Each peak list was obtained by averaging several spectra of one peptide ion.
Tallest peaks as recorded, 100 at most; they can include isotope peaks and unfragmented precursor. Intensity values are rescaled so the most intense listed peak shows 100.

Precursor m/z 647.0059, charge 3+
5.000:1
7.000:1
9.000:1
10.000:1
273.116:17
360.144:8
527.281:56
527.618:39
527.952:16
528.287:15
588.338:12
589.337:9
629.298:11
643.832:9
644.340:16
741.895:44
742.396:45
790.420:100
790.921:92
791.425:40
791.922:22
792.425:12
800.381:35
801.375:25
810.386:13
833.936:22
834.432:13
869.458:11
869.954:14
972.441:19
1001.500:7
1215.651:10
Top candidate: SNASPPVATIEFHGTVVGR
Match confidence: good, 90%
Also possible: n/a
Chemical formula: C85H135N25O27
Calculated mass: 1937.9959 Da
Explained intensity: 64%
Bond coverage: 7 of 18
Peak identities: b3 at 273.12; b4 at 360.14; y6 at 588.34; y6 isotope at 589.34; y12++ at 643.83; y14++ at 741.90; y14++ isotope at 742.40; y15++ at 790.42; y15++ isotope at 790.92; y15++ 2nd isotope at 791.43; y15++ 3rd isotope at 791.92; y16++ at 833.94; y16++ isotope at 834.43; y17++ at 869.46; y17++ isotope at 869.95; y9 at 1001.50

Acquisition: The sample is from Zea mays. Fragmentation = CID.